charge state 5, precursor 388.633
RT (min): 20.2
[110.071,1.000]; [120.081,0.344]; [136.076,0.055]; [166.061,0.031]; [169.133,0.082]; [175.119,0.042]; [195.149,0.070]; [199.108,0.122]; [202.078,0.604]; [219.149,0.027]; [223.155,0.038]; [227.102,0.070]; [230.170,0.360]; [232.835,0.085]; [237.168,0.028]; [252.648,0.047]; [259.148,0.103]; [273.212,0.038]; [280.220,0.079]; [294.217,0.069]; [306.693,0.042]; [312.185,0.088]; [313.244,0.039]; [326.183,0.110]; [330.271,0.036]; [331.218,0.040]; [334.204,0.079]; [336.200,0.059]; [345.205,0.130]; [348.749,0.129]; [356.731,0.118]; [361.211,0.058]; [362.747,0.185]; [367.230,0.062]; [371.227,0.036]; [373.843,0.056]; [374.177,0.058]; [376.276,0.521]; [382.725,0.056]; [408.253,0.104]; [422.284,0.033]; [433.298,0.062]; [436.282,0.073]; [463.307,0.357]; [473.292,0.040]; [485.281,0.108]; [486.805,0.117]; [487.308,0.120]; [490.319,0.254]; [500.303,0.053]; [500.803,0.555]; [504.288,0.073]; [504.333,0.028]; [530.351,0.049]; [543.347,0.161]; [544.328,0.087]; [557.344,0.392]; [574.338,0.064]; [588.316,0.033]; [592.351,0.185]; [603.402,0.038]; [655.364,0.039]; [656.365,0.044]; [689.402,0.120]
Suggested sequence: [TMT6plex]-K[TMT6plex]HFELHPESK[TMT6plex]
Certainty: very high
Lower-ranked matches: none close
PTMs: a TMT 6/10/11-plex tag on the N-terminus, a TMT 6/10/11-plex tag on K1 and a TMT 6/10/11-plex tag on K10
Formula: C81[13C]12H146N19[15N]3O22
Monoisotopic mass: 1938.1296 Da
Explained intensity: 56%
Cleavages seen: 9 of 9
Protein: T9SS C-terminal target domain-containing protein (EG352_03660, A0AAD1DUL3)
Protein positions: 35-44
Measured neutral mass: 1938.129 Da
Order taken from the database: none
Matched peaks:
ion	m/z
y1	376.276
y2	463.307
y3	592.351
y4	689.402
y4++	345.205
b1++	294.217
b2++	362.747
b3++	436.282
b4++	500.803
b4+++	334.204
b5++	557.344
y2-H2O++	223.155
y3-H2O	574.338
y4-H2O++	336.200
internal PE-CO	199.108
internal PE	227.102
H immonium	110.071
F immonium	120.081
intact tag	230.170

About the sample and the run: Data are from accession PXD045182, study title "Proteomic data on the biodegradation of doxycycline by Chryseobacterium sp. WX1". Sample: Chryseobacterium sp. P567. Conditions of this sample: strain: WX1; material: cells; time: 24 h; medium: doxycycline degradation medium. Digested with trypsin. The fragmentation method was HCD, and the measurements were made on Orbitrap Exploris 480.